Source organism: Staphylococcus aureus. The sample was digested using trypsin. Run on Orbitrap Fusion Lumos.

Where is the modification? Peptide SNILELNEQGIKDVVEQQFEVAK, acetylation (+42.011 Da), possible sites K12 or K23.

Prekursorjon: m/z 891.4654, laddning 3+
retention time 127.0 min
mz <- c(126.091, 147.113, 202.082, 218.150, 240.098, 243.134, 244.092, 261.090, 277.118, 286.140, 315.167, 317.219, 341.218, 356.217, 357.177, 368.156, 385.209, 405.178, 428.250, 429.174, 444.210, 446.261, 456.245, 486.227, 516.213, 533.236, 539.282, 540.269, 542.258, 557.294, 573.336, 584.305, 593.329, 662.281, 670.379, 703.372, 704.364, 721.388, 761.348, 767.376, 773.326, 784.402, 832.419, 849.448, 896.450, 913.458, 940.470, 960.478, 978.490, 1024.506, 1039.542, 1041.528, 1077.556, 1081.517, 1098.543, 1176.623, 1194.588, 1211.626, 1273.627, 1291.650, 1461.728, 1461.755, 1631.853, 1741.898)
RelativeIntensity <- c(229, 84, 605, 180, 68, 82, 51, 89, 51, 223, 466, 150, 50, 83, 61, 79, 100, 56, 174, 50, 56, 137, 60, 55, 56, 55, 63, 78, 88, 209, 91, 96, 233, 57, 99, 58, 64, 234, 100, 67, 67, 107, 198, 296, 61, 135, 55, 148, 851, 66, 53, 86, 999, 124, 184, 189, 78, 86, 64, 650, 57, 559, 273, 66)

The modified site is K12, giving SNILELNEQGIK[Acetyl]DVVEQQFEVAK. Compatible with y8 at 978.490, y9 at 1077.556 and y11 at 1291.650: K12. Not compatible: K23.

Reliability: 90%
Fragment ions: 1077.556 = y9, 978.490 = y8, 1291.650 = y11, 202.082 = b2, 1461.755 = y12, 315.167 = b3, 849.448 = y7, 1631.853 = y14, 721.388 = y6, 593.329 = y5, 126.091 = immonium K(ac)-NH3, 286.140 = int K[Acetyl]D, 557.294 = b5, 832.419 = y7-NH3, 1176.623 = y10, 1098.543 = b10, 218.150 = y2, 428.250 = b4, 317.219 = y3, 960.478 = y8-H2O, 446.261 = y4, 913.458 = b8, 1081.517 = b10-NH3, 385.209 = int K[Acetyl]DV, 670.379 = b6, 1211.626 = b11, 1041.528 = b9, 147.113 = y1, 356.217 = int ILE, 243.134 = int LE, 540.269 = b5-NH3, 1741.898 = y15-H2O, 704.364 = y6-NH3, 539.282 = y9(2+), 357.177 = int ELN, 456.245 = int GIK[Acetyl]D, 703.372 = y6-H2O, 405.178 = int QFE, 533.236 = int EQQF, 277.118 = int FE, 244.092 = int NE, 341.218 = int NIL, 429.174 = int NEQG